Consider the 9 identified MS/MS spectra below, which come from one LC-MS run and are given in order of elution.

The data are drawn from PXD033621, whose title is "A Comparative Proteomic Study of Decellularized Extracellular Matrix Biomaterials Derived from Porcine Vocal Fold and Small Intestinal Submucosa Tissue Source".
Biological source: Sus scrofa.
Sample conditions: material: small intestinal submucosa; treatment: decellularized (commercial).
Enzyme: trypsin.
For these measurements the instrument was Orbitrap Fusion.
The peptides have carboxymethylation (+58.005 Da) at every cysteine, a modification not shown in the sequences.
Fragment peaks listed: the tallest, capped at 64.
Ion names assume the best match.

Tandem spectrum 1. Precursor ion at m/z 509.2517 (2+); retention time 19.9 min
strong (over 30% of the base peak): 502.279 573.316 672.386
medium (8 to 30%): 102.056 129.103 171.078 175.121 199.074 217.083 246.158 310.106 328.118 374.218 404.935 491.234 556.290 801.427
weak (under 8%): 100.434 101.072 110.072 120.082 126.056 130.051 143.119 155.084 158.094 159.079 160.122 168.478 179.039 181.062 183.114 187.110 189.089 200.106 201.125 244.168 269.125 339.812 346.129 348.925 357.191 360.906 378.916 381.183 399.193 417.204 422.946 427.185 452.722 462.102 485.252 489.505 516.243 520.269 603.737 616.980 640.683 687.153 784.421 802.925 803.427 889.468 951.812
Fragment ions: {"y5": 573.316, "y6": 672.386, "y4": 502.279, "y1": 175.121, "b3-H2O": 328.118, "a1": 102.056, "y3": 374.218, "b2-H2O": 199.074, "y7": 801.427, "b2": 217.083, "y5-NH3": 556.290, "y2": 246.158, "b4-H2O": 427.185, "a2": 189.089, "y4-NH3": 485.252, "b3": 346.129, "internal AQ": 200.106, "y3-NH3": 357.191, "y1-NH3": 158.094, "imm Q": 101.072}
Matches:
#1 ESEVAQQAR (prob. 0.99)
PTMs: none | Residues the ladder does not order: E1-S2

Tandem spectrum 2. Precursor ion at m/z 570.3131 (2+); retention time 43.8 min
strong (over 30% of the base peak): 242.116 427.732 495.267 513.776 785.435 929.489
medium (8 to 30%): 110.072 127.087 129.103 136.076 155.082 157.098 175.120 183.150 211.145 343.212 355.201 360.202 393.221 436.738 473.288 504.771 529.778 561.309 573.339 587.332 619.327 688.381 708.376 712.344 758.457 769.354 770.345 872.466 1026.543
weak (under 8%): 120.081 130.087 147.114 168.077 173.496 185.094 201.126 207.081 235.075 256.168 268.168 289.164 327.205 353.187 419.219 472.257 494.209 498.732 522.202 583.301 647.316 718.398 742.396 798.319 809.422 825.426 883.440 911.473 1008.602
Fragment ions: {"y7": 785.435, "y10++": 513.776, "y9": 929.489, "y8-H2O++": 427.732, "internal PGS": 242.116, "y10": 1026.543, "y8": 872.466, "y7++": 393.221, "internal PG": 155.082, "y1": 175.120, "y10-H2O++": 504.771, "y3": 360.202, "y6": 688.381, "y5": 587.332, "a2": 183.150, "b4": 355.201, "internal SP-CO": 157.098, "b2": 211.145, "precursor-H2O++": 561.309, "y4": 473.288, "y8++": 436.738, "internal PG-CO": 127.087, "y9-H2O": 911.473, "a4": 327.205, "internal SP": 185.094, "y2": 289.164, "b3": 268.168}
Matches:
#1 IPGSPTNLANR (prob. 0.99)
PTMs: none | Residues the ladder does not order: none

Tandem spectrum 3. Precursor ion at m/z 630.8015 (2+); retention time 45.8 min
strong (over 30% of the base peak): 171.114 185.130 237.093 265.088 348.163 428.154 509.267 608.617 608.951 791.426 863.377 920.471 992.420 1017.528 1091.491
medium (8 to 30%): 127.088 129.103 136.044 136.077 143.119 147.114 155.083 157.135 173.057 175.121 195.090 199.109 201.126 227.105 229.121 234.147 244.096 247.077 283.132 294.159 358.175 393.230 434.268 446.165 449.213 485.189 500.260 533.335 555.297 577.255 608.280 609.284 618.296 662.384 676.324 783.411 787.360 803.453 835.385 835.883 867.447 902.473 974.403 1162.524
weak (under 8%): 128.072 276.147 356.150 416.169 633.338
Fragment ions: {"y9++": 509.267, "y8": 920.471, "y7": 791.426, "y9": 1017.528, "y2": 234.147, "y6": 662.384, "y4": 434.268, "y1": 147.114, "y9-H2O++": 500.260, "y5": 533.335, "y8-H2O": 902.473, "y1-H2O": 129.103, "b2": 173.057, "b3": 244.096, "internal PEE": 356.150}
Matches:
#1 GDAPEEEVSLSK (prob. 0.99)
PTMs: none | Residues the ladder does not order: G1-D2, S9-L10

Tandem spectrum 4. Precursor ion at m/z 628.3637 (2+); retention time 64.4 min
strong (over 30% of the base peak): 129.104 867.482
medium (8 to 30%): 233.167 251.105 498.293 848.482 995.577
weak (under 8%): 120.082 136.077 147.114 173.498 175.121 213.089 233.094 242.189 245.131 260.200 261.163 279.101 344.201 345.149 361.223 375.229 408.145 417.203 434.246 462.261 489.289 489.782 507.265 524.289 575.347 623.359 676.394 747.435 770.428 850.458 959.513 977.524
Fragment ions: {"y7": 867.482, "internal YS": 251.105, "a2": 233.167, "y8": 995.577, "y8++": 498.293, "y6": 770.428, "imm F": 120.082, "y5": 623.359, "internal LK": 242.189, "y1": 175.121, "imm Y": 136.077, "y7++": 434.246, "y4": 524.289, "internal PFV": 344.201, "internal PF": 245.131, "y7-NH3": 850.458, "y8-NH3++": 489.782, "y4-NH3": 507.265, "y8-H2O++": 489.289, "b2": 261.163, "y3": 361.223, "internal YS-H2O": 233.094}
Matches:
#1 FLKPFVYSVR (prob. 0.99)
PTMs: none | Residues the ladder does not order: F1-L2, S8-V9
Further peaks fit a co-eluting peptide: DYETATLSDIK, charge 2, m/z 628.31; its peaks: y1 147.114, y2 260.200, b2 279.101, y3 375.229, b3 408.145, y4 462.261, y5 575.347, y6 676.394, y7 747.435, y8 848.482, y9 977.524

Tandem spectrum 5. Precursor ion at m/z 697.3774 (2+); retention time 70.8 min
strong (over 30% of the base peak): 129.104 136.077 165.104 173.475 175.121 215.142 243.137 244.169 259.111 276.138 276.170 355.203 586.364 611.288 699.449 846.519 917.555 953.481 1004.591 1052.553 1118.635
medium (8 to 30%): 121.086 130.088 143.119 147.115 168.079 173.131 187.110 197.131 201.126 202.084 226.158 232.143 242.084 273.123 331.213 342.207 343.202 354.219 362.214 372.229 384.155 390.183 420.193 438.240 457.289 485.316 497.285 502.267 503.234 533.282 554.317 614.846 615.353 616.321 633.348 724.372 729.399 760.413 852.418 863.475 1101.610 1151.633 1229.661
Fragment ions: {"y10": 1118.635, "b2": 276.138, "y2": 244.169, "y7": 846.519, "y5": 586.364, "y8": 917.555, "b2-NH3": 259.111, "y6": 699.449, "y3-NH3": 355.203, "y9": 1004.591, "y1-H2O": 129.104, "internal LT": 215.142, "y3-H2O": 354.219, "y1": 147.115, "y3": 372.229, "internal NSA": 273.123, "b3": 390.183, "internal NS": 202.084, "y2-H2O": 226.158, "y1-NH3": 130.088, "y4": 485.316, "y11-NH3": 1229.661, "y10-NH3": 1101.610, "internal LT-H2O": 197.131, "internal TIQ": 343.202, "internal FLT": 362.214, "y11-H2O++": 614.846, "internal NSAF": 420.193}
Matches:
#1 FQNSAFLTIQPK (prob. 0.99)
PTMs: none | Residues the ladder does not order: F1-Q2
Further peaks fit a co-eluting peptide: ELVVTQLGYDTR, charge 2, m/z 697.37; its peaks: y1 175.121, b2 243.137, y2 276.170, b3 342.207, y5 611.288, y6 724.372, y8 953.481, y9 1052.553

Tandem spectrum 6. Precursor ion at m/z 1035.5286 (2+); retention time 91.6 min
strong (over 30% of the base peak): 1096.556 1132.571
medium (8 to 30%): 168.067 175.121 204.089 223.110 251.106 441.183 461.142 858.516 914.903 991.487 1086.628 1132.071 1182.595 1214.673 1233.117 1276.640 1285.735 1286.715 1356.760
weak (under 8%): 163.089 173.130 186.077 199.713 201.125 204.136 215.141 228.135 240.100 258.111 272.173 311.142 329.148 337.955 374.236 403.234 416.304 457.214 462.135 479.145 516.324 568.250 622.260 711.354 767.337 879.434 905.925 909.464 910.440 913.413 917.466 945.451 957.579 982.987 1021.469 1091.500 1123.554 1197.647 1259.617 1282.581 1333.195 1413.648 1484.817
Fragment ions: {"y11": 1285.735, "y12": 1356.760, "y1": 175.121, "y7": 858.516, "y9": 1086.628, "y10": 1214.673, "b3-H2O": 311.142, "b8-H2O": 767.337, "b2": 258.111, "y8": 957.579, "y13": 1484.817, "y3": 403.234, "b2-H2O": 240.100, "y10-NH3": 1197.647, "y4": 516.324, "b6-H2O": 568.250, "b3": 329.148}
Matches:
#1 EQAADAQAAQEVTQLLVER (prob. 0.99)
PTMs: none | Residues the ladder does not order: E1-Q2, A4-A6, T13-L15, V17-E18

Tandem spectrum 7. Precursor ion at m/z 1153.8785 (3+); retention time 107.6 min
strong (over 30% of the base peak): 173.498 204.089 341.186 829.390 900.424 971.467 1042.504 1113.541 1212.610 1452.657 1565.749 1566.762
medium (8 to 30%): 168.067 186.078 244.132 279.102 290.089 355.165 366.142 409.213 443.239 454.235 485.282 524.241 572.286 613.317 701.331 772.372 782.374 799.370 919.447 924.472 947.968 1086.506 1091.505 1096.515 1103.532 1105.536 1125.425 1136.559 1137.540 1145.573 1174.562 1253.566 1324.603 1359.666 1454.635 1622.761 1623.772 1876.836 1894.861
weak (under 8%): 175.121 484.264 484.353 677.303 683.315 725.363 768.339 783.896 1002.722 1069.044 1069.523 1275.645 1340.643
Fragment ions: {"y13": 1113.541, "y9": 829.390, "y10": 900.424, "y11": 971.467, "y12": 1042.504, "y17": 1566.762, "b13": 1565.749, "y14": 1212.610, "b12": 1452.657, "internal PEQ": 355.165, "b14 isotope": 1623.772, "b11": 1324.603, "b14": 1622.761, "y20++": 919.447, "y8": 772.372, "b10": 1253.566, "y7": 701.331, "y21++": 947.968, "internal PEQV": 454.235, "y6": 572.286, "y5": 443.239, "b17-NH3": 1876.836, "b2": 279.102, "y13-NH3": 1096.515, "y7-H2O": 683.315, "y1": 175.121, "y17++": 783.896}
Matches:
#1 DYLGDFIEHYAQLGPSSPEQVAAAAGAEEGGGPR (prob. 0.99)
PTMs: none | Residues the ladder does not order: D1-Y2, L3-Y10, P15-S17, P18-Q20, G30-P33

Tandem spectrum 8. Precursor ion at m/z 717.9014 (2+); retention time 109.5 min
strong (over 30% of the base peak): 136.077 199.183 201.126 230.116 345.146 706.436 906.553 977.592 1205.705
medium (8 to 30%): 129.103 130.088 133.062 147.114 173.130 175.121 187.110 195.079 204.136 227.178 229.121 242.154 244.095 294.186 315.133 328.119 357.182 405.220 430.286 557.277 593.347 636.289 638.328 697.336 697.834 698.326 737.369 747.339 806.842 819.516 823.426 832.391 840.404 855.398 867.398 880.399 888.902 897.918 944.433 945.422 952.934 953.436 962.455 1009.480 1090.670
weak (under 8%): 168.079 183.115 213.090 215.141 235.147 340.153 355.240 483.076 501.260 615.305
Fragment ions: {"y9": 977.592, "y8": 906.553, "y11": 1205.705, "b3": 345.146, "internal LL-CO": 199.183, "b2": 230.116, "internal SL": 201.126, "y6": 706.436, "imm Y": 136.077, "y7": 819.516, "y5": 593.347, "y10": 1090.670, "internal DL": 229.121, "internal QDL": 357.182, "internal QD": 244.095, "y1": 175.121, "b3-NH3": 328.119, "internal SL-CO": 173.130, "y4": 430.286, "internal LL": 227.178, "internal SL-H2O": 183.115, "b2-NH3": 213.090}
Matches:
#1 TQDLASLLYAIAR (prob. 0.99)
PTMs: none | Residues the ladder does not order: T1-Q2, A10-A12

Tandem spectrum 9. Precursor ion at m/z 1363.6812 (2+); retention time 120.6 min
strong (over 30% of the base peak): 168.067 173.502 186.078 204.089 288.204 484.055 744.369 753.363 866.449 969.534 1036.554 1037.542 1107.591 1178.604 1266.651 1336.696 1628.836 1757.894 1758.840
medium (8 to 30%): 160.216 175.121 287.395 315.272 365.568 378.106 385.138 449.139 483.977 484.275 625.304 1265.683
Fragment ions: {"y10": 1107.591, "y9": 1036.554, "y13": 1336.696, "y6": 753.363, "y7": 866.449, "y15": 1628.836, "b9": 969.534, "y1": 175.121, "y12": 1265.683, "y5": 625.304}
Matches:
#1 LEGSEVQLLEYEASAAGLIQSFSER (prob. 0.90)
PTMs: none | Residues the ladder does not order: L1-L9, Y11-E12, S14-A15, G17-L18, S21-E24